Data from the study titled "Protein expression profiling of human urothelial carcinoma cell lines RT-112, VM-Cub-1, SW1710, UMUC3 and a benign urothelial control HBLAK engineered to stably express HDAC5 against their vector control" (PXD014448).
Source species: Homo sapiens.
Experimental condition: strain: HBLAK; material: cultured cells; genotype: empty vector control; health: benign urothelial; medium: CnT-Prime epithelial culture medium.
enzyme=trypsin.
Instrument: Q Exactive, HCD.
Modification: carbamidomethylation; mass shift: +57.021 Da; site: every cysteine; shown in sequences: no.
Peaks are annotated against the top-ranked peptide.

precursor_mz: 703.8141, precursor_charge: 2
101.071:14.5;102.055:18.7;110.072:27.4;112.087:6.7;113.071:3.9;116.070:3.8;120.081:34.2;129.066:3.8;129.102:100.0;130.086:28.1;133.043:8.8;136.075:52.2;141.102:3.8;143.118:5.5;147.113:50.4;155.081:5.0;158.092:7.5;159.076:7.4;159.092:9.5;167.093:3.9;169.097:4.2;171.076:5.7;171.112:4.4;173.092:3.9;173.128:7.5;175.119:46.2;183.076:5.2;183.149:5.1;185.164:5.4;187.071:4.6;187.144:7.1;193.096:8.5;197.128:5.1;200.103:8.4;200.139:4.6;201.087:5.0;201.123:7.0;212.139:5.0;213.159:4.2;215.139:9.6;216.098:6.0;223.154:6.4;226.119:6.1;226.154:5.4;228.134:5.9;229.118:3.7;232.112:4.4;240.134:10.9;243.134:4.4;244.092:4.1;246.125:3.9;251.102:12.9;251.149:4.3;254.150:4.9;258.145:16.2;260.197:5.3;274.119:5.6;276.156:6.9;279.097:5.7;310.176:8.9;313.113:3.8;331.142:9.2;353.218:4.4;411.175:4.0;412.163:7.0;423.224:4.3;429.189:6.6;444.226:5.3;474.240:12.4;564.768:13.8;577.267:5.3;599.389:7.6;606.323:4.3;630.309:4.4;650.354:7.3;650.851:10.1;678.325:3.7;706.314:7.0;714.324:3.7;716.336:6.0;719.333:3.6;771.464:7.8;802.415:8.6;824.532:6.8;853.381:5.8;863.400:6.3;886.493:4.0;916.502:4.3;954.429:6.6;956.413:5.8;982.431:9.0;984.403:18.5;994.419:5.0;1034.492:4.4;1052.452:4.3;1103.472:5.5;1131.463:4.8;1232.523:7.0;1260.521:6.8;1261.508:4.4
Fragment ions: 147.113 (y1 +K), 276.156 (y2 +E), 423.224 (y3 +F), 564.768 (y9^2), 279.097 (b2 +YD), 984.403 (b8), 1131.463 (b9 +F), 1260.521 (b10 +E), 129.102 (y1-18), 130.086 (y1-17), 258.145 (y2-18), 251.102 (a2), 956.413 (a8), 1103.472 (a9), 1232.523 (a10), 102.055 (immonium E), 112.087 (immonium R-17), 120.081 (immonium F), 136.075 (immonium Y)
Plausible peptides:
1) YDGFRESEFEK, probable, 90%
Modified residues: none; Chemical formula: C63H87N15O22; Precursor error: -1.0 ppm; Share of listed intensity explained: 42%; Protein match: FACT complex subunit SSRP1 (SSRP1, Q08945); Precursor neutral mass: 1405.614 Da; Residues the ladder does not order: Y1-D2, G3-E8